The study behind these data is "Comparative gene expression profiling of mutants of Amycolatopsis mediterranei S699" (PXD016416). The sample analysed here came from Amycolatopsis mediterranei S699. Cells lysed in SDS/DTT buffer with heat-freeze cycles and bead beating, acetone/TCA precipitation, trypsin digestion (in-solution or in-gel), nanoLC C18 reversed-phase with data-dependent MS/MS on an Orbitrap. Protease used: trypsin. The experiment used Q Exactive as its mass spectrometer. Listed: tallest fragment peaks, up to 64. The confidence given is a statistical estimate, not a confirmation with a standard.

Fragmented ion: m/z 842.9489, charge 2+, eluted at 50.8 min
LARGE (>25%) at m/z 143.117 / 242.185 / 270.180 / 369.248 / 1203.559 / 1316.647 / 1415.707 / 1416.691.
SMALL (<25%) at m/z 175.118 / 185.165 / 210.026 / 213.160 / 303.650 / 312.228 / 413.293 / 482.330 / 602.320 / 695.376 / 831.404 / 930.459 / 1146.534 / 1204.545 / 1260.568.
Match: (+57.02)-IVVLGSEVNDEIANR
Chance of being right: 0.65
Neutral mass: 1683.883 Da
Labelled peaks:
175.118	y1
602.320	y5
930.459	y8
1146.534	y10
1203.559	y11
1316.647	y12
1415.707	y13
270.180	b2
369.248	b3
482.330	b4
143.117	a1
242.185	a2
185.165	int(VL-CO)
213.160	int(VL)
312.228	int(VVL)